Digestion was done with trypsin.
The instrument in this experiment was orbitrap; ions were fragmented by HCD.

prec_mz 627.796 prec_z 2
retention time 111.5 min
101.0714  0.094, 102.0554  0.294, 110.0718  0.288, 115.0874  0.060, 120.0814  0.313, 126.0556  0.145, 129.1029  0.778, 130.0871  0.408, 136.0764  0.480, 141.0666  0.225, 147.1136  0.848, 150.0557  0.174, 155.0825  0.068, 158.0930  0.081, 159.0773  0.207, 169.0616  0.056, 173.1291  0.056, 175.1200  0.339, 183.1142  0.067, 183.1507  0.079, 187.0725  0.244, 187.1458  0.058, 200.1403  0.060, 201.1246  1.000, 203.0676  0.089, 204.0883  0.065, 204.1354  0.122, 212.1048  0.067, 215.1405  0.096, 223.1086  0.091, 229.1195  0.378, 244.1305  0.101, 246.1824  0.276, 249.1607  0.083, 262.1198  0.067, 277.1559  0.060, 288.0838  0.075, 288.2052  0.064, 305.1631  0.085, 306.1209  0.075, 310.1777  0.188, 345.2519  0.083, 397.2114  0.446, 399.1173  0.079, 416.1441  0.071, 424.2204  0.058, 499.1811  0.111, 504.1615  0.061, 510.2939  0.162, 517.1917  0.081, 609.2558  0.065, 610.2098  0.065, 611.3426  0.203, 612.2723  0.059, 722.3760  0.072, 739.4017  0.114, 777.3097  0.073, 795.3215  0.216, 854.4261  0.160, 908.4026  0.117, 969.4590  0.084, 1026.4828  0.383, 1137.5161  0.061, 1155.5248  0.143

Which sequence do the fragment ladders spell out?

For the precursor at m/z 627.796 in charge state 2+, the neutral mass is 1253.577 Da.

The y ladder begins at 19.018 (water plus a proton) and is read from the C-terminus:
y1 147.1136: +128.0958 = K
y2 310.1777: +163.0641 = Y
y3 397.2114: +87.0337 = S
y4 510.2939: +113.0825 = L/I
y5 611.3426: +101.0487 = T
y6 739.4017: +128.0591 = Q
y7 854.4261: +115.0244 = D
y8 969.4590: +115.0329 = tentatively D
y9 1026.4828: +57.0238 = G
y10 1155.5248: +129.0420 = E
From the final y ion to the full peptide (MH+): 99.06 = V

That gives VEG[gap 115.0329]DQTLSYK; these steps do not settle the rest. Any L could be I.

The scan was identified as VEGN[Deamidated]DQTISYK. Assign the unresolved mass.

N[Deamidated] weighs 115.027, for the gap of 115.0329.
Whole peptide: calculated 1253.578 Da, measured 1253.577.

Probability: 99%
Peaks accounted for:
147.11: y1
310.18: y2
397.21: y3
510.29: y4
611.34: y5
739.40: y6
854.43: y7
969.46: y8
1026.48: y9
1155.52: y10
229.12: b2
129.10: y1-H2O
130.09: y1-NH3
722.38: y6-NH3
1137.52: y10-H2O
201.12: a2
159.08: int. EG-CO
169.06: int. EG-H2O
187.07: int. EG
187.15: int. TI-CO
215.14: int. TI
288.08: int. GN[Deamidated]D
416.14: int. GN[Deamidated]DQ
101.07: immonium Q
102.06: immonium E
136.08: immonium Y